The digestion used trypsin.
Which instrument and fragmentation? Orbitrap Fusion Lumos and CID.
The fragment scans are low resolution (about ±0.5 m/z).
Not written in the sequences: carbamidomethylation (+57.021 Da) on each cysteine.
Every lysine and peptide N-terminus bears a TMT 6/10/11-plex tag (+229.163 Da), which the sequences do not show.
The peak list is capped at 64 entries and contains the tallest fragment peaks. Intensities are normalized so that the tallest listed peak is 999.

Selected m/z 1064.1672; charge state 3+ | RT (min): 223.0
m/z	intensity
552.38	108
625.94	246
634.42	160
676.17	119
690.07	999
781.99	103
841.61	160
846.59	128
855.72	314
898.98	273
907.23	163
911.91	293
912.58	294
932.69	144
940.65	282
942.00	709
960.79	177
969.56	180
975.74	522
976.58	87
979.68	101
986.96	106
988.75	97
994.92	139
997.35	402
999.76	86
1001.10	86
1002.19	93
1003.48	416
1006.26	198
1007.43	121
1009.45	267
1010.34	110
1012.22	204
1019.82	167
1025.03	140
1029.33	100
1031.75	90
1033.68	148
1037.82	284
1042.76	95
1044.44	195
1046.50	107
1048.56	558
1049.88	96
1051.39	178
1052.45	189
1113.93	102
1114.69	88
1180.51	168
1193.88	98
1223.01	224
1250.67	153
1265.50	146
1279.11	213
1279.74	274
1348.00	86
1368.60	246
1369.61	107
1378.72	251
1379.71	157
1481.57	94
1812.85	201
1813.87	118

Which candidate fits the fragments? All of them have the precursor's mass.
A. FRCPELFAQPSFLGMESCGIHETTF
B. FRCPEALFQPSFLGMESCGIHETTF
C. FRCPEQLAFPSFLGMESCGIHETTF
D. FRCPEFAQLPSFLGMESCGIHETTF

Answer: B

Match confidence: 99%
Assignments:
- 634.42: y5
- 1051.39: y9
- 1180.51: y10
- 1368.60: y12
- 1481.57: y13
- 1812.85: y16
- 907.23: y16^2+
- 1044.44: y18^2+
- 552.38: b7^2+
- 1250.67: b8
- 625.94: b8^2+
- 1378.72: b9
- 690.07: b9^2+
- 781.99: b11^2+
- 855.72: b12^2+
- 911.91: b13^2+
- 940.65: b14^2+
- 1006.26: b15^2+
- 1223.01: b19^2+
- 1279.11: b20^2+
- 1348.00: b21^2+
- 898.98: b21^3+
- 942.00: b22^3+
- 975.74: b23^3+
- 1009.45: b24^3+
- 846.59: b12-H2O^2+
- 997.35: b15-H2O^2+
- 1369.61: y12 iso1
- 1379.71: b9 iso1
- 1813.87: y16 iso1